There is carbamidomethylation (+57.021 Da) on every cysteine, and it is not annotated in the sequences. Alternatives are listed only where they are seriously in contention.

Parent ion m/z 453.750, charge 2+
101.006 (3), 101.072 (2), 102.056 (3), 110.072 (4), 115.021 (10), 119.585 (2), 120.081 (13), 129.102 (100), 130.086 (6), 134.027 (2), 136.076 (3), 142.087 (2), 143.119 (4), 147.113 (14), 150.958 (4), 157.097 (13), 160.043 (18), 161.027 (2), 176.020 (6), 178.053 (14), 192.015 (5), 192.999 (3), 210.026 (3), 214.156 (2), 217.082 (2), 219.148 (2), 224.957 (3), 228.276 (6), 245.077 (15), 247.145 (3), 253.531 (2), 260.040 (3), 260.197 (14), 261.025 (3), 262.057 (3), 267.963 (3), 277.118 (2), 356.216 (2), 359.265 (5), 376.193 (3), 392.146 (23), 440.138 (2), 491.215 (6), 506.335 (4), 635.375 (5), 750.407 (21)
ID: GVDEFVLK
Probability correct: 99%
Also possible: nothing close
Mods: none
Intensity explained: 68%
Cleavages seen: 6 of 7
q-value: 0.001
Assignments: imm(E) = 102.056; imm(F) = 120.081; a2 = 129.102; y1-NH3 = 130.086; y1 = 147.113; b2 = 157.097; internal DE-CO = 217.082; internal FV-CO = 219.148; internal DE = 245.077; internal FV = 247.145; y2 = 260.197; internal EF = 277.118; y3 = 359.265; internal DEF = 392.146; internal VDEF = 491.215; y4 = 506.335; y5 = 635.375; y6 = 750.407

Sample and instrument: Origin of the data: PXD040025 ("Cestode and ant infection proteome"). Origin (species): Temnothorax nylanderi. Protease: trypsin. Fragmentation by HCD; spectra measured on Q Exactive HF.